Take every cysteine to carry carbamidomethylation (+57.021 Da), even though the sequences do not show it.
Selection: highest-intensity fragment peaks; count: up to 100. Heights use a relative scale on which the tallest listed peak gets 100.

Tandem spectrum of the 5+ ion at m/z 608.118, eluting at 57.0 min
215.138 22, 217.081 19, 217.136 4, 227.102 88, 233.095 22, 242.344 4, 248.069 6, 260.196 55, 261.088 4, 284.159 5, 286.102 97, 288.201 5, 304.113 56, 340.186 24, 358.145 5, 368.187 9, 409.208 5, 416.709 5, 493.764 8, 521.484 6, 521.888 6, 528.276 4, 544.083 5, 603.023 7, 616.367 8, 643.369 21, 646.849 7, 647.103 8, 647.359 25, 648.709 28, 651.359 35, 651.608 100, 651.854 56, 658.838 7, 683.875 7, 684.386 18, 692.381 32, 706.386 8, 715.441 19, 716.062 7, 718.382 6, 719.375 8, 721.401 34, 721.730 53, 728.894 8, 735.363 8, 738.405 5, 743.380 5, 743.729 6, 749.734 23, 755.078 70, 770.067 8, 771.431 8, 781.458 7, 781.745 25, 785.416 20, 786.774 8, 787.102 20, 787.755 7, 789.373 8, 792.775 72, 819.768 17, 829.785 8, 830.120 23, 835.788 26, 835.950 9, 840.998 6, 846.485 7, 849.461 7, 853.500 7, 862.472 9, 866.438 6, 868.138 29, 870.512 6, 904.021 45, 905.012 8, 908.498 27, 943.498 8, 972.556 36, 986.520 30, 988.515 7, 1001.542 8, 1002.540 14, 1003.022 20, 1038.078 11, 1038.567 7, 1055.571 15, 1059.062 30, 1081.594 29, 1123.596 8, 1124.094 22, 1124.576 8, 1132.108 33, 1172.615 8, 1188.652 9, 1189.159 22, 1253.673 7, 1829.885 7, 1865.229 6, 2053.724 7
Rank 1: SSEMPELTSMHTLLLREHNRLATELK [99%]
Modifications: none
Calculated mass: 3035.5532 Da
Bonds covered: 13 of 25
Source protein: Myeloperoxidase (MPO, P05164)
Taxon: Homo sapiens
Fragment annotation: 260.196 y(2), 286.102 b(3)-H2O, 304.113 b(3), 340.186 internal PEL, 603.023 y(15) 3+, 648.709 y(16) 3+, 683.875 y(11) 2+, 692.381 y(17) 3+, 721.401 y(18) 3+, 721.730 y(18) 3+ isotope, 755.078 y(19) 3+, 792.775 y(20) 3+, 835.788 y(21) 3+, 853.500 y(14) 2+, 868.138 y(22) 3+, 904.021 y(15) 2+, 972.556 y(16) 2+, 1038.078 y(17) 2+, 1081.594 y(9), 1123.596 y(19)-NH3 2+, 1132.108 y(19) 2+, 1188.652 y(20) 2+, 1189.159 y(20) 2+ isotope

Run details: Sample: Homo sapiens. Sample details: material: urine; method: MStern blot, Q Exactive, 75 min gradient, DDA. The enzyme used for digestion was trypsin. Which fragmentation method? HCD.